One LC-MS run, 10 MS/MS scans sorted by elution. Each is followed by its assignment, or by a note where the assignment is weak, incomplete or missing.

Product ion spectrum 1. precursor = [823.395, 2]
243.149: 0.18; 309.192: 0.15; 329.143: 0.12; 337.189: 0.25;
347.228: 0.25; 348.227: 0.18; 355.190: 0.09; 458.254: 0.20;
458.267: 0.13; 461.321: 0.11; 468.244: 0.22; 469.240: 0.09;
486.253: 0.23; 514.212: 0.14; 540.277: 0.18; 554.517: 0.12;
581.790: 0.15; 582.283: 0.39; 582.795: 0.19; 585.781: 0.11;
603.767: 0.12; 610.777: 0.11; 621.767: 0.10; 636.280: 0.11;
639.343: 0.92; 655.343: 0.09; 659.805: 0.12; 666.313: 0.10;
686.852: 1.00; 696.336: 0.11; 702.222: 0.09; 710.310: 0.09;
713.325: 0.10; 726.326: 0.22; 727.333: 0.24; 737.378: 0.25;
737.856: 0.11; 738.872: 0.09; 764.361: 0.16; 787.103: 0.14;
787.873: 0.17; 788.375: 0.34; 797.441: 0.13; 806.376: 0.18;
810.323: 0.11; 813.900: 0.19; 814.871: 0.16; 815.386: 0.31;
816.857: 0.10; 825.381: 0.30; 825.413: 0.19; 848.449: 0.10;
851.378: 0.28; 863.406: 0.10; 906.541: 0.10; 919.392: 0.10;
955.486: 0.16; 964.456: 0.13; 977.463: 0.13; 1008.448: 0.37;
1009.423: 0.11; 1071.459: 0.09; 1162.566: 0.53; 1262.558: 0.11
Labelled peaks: 347.228 y3 +SLK, 726.326 y6 +C[Trioxidation]DL, 863.406 y7 +H, 610.777 y11²⁺, 787.873 y15²⁺, 540.277 b6, 639.343 b7 +V, 1071.459 b11, 337.189 b4-H2O, 814.871 p-NH3²⁺
Top candidate: APSVANVGSHC[Trioxidation]DLSLK 85%; alternatively something else 15%

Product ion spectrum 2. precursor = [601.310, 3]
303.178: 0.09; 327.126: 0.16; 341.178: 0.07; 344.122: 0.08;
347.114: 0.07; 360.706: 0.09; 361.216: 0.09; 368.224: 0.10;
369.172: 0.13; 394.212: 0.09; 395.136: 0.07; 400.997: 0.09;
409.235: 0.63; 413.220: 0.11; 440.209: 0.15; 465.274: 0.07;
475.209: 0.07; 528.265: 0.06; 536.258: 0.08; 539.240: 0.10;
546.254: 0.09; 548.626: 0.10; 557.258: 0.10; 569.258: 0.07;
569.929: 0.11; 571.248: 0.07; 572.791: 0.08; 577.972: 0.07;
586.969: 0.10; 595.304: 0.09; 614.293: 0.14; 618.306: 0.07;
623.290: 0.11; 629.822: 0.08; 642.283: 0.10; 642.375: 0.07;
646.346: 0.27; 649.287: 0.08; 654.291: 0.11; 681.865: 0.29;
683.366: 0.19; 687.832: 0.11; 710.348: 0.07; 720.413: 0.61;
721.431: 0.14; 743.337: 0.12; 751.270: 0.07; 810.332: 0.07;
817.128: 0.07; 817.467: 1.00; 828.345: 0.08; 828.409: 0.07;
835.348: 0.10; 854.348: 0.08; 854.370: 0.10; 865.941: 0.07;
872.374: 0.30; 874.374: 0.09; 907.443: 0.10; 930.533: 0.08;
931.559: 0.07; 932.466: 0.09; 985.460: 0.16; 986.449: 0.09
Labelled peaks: 720.413 y6, 360.706 y6²⁺, 817.467 y7 +P, 409.235 y7²⁺, 930.533 y8 +L, 646.346 y11²⁺ +MTE, 681.865 y12²⁺ +A, 865.941 y16²⁺, 327.126 b4, 440.209 b5 +I, 642.283 b7 +AM, 743.337 b8 +T, 872.374 b9 +E, 985.460 b10 +L, 368.224 y3-NH3, 303.178 y5-H2O²⁺, 854.370 b9-H2O, 614.293 a7, 595.304 p-H2O³⁺, 369.172 internal-ASD[Dehydrated]I
Top candidate: AASD[Dehydrated]IAMTELPPTHPIR 50%; alternatively AAS[Dehydrated]DIAMTELPPTHPIR 40%; alternatively something else 10%

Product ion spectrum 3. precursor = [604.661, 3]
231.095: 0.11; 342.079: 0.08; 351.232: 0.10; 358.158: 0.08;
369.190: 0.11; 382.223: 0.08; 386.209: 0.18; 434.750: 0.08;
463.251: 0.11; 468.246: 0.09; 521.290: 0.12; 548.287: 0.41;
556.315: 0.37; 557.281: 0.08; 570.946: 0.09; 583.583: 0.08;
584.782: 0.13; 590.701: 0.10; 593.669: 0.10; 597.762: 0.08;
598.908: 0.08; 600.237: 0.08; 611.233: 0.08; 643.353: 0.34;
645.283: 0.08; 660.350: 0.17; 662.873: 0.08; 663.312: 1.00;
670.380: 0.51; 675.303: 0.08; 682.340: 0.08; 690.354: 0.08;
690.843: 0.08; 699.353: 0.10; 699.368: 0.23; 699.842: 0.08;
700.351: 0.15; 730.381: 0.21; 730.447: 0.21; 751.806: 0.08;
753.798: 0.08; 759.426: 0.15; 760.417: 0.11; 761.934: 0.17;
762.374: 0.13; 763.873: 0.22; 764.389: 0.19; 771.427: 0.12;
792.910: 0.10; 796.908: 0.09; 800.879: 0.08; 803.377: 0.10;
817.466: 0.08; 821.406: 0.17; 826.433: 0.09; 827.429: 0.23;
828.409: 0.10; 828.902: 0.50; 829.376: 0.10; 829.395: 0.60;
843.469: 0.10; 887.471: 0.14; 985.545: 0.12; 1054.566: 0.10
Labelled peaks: 386.209 y3 +PNR, 556.315 y5 +GL, 643.353 y6 +S, 730.381 y7 +S, 827.429 y8 +P, 985.545 b9, 369.190 y3-NH3
Top candidate: SGFPR[Dimethyl]ALIDPSSGLPNR 35%; alternatively something else 65%

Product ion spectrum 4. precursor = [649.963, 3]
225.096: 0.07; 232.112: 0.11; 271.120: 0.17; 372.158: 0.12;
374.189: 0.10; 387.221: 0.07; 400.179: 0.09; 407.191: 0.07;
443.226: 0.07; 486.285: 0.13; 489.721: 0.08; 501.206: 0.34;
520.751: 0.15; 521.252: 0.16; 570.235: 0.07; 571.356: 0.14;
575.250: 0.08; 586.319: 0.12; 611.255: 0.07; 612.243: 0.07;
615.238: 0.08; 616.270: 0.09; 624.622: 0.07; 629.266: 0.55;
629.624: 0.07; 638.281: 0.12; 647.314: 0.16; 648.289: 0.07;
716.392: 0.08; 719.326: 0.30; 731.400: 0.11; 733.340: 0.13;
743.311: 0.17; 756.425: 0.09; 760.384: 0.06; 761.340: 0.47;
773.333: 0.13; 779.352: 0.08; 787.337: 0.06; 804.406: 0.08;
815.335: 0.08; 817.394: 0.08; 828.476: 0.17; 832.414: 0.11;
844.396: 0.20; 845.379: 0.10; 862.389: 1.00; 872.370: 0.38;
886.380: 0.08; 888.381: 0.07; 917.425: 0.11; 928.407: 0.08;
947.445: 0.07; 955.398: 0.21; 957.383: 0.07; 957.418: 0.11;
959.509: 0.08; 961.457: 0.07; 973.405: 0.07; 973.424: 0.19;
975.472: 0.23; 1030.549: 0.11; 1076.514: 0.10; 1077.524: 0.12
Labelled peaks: no assignments
Top candidate: no peptide assigned

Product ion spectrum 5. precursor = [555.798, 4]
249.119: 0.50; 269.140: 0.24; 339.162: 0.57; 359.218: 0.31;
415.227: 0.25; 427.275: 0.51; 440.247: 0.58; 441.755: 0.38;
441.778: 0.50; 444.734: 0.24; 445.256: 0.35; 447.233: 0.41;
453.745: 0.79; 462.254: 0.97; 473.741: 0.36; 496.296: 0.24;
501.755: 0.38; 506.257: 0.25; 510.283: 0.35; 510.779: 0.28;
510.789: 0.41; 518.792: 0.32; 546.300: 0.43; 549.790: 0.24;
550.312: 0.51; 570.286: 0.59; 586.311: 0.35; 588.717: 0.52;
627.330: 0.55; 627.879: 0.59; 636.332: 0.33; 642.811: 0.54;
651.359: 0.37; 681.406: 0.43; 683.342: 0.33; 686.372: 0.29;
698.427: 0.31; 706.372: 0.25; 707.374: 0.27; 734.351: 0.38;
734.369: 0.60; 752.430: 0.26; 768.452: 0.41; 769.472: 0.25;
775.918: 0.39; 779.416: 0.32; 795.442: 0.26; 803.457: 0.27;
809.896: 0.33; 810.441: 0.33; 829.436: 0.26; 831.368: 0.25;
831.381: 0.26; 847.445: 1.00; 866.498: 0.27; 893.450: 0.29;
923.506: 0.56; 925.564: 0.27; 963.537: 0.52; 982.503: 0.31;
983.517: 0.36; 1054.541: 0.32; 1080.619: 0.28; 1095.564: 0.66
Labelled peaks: 706.372 y13²⁺, 681.406 b6, 923.506 b8 +QN, 462.254 b8²⁺, 518.792 b9²⁺ +L, 847.445 b16²⁺, 249.119 y2-H2O, 1095.564 y10-H2O, 550.312 b5-H2O, 453.745 b8-NH3²⁺, 510.283 b9-NH3²⁺, 510.789 b9-NH3²⁺ iso1
Top candidate: RKPADLQNLAPGTHPPFITF 40%; alternatively something else 60%

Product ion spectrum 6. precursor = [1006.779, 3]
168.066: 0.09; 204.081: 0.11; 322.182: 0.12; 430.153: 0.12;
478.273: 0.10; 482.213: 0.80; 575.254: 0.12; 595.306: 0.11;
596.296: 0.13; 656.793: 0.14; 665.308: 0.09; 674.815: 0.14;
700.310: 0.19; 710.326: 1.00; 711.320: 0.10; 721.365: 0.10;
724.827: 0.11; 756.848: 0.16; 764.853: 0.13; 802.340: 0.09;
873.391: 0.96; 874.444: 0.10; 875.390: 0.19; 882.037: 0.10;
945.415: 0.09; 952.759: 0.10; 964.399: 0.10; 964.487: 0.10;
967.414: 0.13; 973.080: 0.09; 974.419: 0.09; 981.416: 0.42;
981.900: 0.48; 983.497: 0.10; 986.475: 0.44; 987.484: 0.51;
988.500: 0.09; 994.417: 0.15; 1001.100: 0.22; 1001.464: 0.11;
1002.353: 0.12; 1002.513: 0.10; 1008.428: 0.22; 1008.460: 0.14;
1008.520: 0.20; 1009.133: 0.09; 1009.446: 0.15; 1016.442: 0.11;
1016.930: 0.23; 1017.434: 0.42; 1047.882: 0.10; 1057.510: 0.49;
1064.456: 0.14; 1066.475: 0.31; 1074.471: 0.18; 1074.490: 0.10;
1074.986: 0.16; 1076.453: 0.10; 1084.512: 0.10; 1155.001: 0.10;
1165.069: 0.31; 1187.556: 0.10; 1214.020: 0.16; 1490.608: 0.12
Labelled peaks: 322.182 y2 +FR, 482.213 y3 +C[Carbamidomethyl], 595.306 y4 +I, 710.326 y5 +D, 873.391 y6 +Y, 986.475 y7 +L, 1057.510 y8 +A, 764.853 y12²⁺, 478.273 b4, 721.365 b6 +EN, 1066.475 b9 +TDE, 1490.608 b12 +TYC[Carbamidomethyl], 981.416 b16²⁺, 1016.930 b17²⁺ +A, 1155.001 b19²⁺ +LY, 575.254 b10-H2O²⁺, 656.793 b11-H2O²⁺, 1008.428 b17-NH3²⁺, 1064.456 b18-H2O²⁺, 1001.100 p-NH3³⁺, 430.153 internal-DNEA, 987.484 y7 iso1, 1017.434 b17²⁺ iso1
Top candidate: HQLVENTDETYC[Carbamidomethyl]IDNEALYDIC[Carbamidomethyl]FR 90%

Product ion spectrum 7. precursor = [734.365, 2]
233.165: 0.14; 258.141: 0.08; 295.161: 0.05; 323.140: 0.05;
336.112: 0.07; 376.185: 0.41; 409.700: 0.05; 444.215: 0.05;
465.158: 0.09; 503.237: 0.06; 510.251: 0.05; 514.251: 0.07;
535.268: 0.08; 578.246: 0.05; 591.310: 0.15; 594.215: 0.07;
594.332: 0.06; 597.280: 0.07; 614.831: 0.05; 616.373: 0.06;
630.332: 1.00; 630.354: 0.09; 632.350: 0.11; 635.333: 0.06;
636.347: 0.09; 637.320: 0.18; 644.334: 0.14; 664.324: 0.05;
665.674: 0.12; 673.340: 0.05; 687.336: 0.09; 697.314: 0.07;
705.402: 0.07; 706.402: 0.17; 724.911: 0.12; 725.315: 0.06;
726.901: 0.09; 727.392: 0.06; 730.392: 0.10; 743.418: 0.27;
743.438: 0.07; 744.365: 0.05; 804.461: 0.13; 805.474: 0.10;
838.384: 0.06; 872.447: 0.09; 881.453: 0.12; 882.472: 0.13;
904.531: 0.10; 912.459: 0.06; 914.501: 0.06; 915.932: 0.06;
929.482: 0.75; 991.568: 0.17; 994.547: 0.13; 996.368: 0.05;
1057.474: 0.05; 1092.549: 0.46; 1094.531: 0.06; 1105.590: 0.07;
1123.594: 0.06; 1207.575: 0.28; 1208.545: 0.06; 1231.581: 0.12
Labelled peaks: 630.332 y5, 743.418 y6 +I, 872.447 y7 +E, 929.482 y8 +G, 1092.549 y9 +Y, 1207.575 y10 +D, 376.185 b3 +IFD, 725.315 b6 +YGE, 838.384 b7 +I, 912.459 y8-NH3, 233.165 a2, 697.314 a6, 465.158 internal-DYGE
Top candidate: IFDYGEIPNFPR 99%

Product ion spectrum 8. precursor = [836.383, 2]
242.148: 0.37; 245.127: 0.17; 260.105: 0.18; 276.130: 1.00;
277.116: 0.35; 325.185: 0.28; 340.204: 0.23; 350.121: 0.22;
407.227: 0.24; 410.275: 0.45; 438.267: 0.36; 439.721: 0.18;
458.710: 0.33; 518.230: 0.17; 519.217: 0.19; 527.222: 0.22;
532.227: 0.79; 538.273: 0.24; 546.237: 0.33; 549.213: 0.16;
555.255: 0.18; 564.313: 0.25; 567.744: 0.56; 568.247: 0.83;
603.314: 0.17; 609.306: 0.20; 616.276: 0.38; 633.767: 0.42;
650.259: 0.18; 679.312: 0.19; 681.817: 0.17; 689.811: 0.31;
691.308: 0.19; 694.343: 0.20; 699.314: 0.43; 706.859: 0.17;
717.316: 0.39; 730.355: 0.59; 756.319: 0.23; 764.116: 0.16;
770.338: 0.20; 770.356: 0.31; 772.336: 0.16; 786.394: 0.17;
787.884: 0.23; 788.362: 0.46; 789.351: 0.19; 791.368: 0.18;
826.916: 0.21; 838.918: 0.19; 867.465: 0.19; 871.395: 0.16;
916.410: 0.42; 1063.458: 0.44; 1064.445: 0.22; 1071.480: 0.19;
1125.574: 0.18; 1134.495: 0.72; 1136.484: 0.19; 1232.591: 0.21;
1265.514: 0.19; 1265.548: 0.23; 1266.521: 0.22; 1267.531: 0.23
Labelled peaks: 407.227 y3 +LQF, 538.273 y4 +M, 609.306 y5 +A, 616.276 b6, 717.316 b7 +T, 788.362 b8 +A, 916.410 b9 +Q, 1063.458 b10 +M[Oxidation], 1134.495 b11 +A, 1265.548 b12 +M, 277.116 y2-NH3, 527.222 b5-H2O, 699.314 b7-H2O, 770.356 b8-H2O, 350.121 internal-M[Oxidation]AM
Top candidate: VAMQDATAQM[Oxidation]AMLQF 99%

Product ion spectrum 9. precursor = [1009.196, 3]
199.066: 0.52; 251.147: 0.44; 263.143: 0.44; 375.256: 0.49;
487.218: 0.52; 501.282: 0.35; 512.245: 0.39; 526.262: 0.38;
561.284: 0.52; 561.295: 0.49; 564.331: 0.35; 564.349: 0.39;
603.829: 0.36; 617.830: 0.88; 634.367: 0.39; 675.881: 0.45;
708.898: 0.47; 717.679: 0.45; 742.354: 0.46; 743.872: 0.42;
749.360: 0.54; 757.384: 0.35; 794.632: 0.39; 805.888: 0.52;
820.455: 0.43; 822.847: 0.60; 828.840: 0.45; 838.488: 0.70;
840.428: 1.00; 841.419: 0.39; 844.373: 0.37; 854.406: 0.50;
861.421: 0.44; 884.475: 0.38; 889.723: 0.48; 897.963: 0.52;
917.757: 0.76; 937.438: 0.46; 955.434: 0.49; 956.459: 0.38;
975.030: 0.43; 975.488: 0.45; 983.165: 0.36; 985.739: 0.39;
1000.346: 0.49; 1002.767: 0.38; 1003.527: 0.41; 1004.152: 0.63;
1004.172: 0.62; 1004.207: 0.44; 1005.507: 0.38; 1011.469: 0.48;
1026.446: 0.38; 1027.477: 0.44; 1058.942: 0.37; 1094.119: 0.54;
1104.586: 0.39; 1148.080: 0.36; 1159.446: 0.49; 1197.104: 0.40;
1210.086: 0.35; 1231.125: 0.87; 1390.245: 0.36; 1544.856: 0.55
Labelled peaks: no assignments
Top candidate: unassigned

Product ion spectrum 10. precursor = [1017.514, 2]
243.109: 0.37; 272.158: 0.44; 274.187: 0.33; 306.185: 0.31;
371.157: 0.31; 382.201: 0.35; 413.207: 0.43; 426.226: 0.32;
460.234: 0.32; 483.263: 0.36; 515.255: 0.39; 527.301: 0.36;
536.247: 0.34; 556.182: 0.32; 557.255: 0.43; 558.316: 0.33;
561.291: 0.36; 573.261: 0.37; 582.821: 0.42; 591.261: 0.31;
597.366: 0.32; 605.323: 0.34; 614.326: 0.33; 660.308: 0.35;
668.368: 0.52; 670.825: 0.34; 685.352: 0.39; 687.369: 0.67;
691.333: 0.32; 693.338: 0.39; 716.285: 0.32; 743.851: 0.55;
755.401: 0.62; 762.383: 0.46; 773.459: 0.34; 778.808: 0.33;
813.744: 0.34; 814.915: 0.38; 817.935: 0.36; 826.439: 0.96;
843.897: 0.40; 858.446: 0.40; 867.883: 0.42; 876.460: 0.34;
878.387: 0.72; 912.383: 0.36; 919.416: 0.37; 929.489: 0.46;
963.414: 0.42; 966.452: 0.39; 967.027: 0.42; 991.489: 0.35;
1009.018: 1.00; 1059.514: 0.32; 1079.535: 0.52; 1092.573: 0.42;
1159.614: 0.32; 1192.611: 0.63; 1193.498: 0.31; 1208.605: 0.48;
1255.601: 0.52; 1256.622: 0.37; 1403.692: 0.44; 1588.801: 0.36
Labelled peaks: 460.234 y4, 687.369 y6 +LN, 929.489 y8 +EI, 1092.573 y9 +Y, 1255.601 y10 +Y, 1588.801 y13 +SVF, 557.255 y5-NH3, 693.338 y11-NH3²⁺, 515.255 b5-H2O, 614.326 b6-H2O, 762.383 b7-NH3, 1009.018 p-NH3²⁺
Top candidate: ALNFSVFYYEILNSPEK 80%; alternatively something else 20%

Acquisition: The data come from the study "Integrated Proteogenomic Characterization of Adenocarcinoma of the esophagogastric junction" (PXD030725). Biological source: Homo sapiens. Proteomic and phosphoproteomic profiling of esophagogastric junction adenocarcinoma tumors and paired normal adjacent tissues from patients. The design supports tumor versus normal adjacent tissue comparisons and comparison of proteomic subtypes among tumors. Tissue ground under liquid nitrogen, lysed, TCA precipitated, trypsin digested; phosphopeptides enriched by IMAC; nanoElute reversed-phase gradient, timsTOF Pro in PASEF mode. Experimental condition: material: esophagogastric junction tissue. The digestion used trypsin.